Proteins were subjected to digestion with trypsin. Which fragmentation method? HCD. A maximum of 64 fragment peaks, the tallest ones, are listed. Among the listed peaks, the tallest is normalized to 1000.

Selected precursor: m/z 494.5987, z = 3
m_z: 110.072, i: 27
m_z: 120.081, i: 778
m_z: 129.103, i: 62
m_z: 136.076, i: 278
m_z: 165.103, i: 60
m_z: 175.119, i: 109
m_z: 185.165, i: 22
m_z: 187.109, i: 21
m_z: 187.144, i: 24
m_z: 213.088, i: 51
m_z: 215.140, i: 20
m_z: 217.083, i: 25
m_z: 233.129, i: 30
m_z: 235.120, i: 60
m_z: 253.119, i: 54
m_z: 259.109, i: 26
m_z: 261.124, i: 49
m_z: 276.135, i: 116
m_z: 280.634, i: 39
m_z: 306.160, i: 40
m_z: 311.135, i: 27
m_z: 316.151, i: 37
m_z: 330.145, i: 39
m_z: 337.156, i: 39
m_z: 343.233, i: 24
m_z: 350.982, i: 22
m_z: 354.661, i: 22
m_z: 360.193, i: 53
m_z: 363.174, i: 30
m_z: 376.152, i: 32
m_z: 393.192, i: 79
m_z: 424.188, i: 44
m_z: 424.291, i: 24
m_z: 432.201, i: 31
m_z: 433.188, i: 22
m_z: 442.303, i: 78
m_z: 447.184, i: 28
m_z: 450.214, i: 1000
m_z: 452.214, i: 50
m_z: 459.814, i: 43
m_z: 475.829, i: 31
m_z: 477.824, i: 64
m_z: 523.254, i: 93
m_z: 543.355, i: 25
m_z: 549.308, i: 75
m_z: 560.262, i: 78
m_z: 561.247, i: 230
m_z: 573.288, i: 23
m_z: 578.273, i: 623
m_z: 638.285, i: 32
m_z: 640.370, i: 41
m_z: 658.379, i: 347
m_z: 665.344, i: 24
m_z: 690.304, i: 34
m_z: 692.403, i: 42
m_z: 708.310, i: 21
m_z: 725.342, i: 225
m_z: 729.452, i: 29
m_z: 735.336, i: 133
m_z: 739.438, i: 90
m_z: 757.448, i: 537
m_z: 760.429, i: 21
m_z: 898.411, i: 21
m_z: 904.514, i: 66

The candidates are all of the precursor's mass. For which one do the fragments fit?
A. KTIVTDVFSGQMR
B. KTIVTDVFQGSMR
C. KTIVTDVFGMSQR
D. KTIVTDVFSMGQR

Answer: B

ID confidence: 0.99
Ions assigned: imm. F = 120.081 | y1 = 175.119 | int. TI-CO = 187.144 | int. TI = 215.140 | int. TD = 217.083 | int. FQ = 276.135 | y5-H2O++ = 280.634 | y2 = 306.160 | int. VTD = 316.151 | b3 = 343.233 | y6-NH3++ = 354.661 | y6++ = 363.174 | y3 = 393.192 | b4-H2O = 424.291 | y4-H2O = 432.201 | y4-NH3 = 433.188 | b4 = 442.303 | y4 = 450.214 | b5 = 543.355 | y5-H2O = 560.262 | y5-NH3 = 561.247 | y5 = 578.273 | b6-H2O = 640.370 | b6 = 658.379 | y6-NH3 = 708.310 | y6 = 725.342 | a7 = 729.452 | b7-H2O = 739.438 | b7 = 757.448 | b8 = 904.514